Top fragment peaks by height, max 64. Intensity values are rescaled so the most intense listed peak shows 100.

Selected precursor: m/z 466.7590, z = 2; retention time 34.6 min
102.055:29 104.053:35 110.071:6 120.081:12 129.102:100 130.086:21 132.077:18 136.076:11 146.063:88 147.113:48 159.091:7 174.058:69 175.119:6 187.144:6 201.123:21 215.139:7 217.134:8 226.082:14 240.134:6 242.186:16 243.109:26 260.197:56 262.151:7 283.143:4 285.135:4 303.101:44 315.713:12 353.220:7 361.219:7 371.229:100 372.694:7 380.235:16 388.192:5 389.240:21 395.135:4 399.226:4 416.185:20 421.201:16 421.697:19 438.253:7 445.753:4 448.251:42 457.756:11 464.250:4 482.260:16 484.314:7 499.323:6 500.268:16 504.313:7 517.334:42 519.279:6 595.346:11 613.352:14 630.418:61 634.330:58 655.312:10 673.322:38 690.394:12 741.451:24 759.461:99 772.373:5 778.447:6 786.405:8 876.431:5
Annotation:
E immonium: 102.055
M immonium: 104.053
y1-H2O: 129.102
y1-NH3: 130.086
a1: 146.063
y1: 147.113
b1: 174.058
y2-H2O: 242.186
y2: 260.197
b2: 303.101
y5++: 315.713
y3-H2O: 371.229
y6++: 380.235
a3: 388.192
y3: 389.240
b3: 416.185
parent-H2O++: 457.756
LKEL internal: 484.314
y4-H2O: 499.323
ELKE internal: 500.268
y4: 517.334
y5: 630.418
b5-H2O: 655.312
b5: 673.322
y6-H2O: 741.451
y6: 759.461
b6: 786.405
Candidate peptides:
1. [+26.0157]-M[+15.9949]ELKELK (0.90)
Modified residues: an acetaldehyde adduct on the N-terminus and oxidation on M1
Monoisotopic mass: 931.5049 Da
Error: -1.5 ppm
Explained intensity: 70%
Bonds covered: 6 of 6
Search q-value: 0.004
Measured neutral mass: 931.503 Da

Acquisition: Tandem mass spectra were obtained on Orbitrap Fusion ETD by means of HCD fragmentation. Material: synthetic peptides.